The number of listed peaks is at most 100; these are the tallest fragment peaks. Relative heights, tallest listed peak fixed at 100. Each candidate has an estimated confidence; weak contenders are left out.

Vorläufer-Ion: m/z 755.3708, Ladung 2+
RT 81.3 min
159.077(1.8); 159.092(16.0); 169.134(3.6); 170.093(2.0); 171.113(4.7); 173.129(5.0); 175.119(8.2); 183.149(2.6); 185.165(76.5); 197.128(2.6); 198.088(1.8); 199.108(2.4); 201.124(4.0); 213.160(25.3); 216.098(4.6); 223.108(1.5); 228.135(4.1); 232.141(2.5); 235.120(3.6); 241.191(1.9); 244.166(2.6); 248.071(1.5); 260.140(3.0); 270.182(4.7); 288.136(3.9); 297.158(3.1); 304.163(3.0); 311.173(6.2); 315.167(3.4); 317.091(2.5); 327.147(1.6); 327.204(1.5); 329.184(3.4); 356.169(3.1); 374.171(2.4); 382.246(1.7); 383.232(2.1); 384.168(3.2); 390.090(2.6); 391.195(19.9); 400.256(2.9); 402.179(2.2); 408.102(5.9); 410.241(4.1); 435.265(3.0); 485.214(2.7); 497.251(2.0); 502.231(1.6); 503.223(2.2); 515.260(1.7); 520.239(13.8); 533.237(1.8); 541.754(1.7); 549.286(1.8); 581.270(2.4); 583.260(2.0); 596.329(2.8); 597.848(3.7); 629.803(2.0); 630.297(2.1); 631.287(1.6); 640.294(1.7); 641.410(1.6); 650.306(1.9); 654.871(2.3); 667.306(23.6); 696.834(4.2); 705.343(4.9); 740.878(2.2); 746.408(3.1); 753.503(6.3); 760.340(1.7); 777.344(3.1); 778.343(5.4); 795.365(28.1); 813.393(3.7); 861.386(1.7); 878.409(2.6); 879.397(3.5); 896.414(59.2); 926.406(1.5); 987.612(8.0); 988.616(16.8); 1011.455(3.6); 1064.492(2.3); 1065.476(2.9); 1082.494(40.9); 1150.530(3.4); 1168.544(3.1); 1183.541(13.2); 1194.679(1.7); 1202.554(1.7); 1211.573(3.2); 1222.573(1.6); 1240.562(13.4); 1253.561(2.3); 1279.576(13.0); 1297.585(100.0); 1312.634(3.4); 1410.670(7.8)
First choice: none found
Precursor neutral mass: 1508.727 Da

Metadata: The sample was taken from Bombyx mori. Recorded for this sample: material: whole animal; time: pupa, day 3 post-pupation; stage: pupa. Proteolytic enzyme: trypsin. Run on Orbitrap Exploris 480, fragmented with HCD.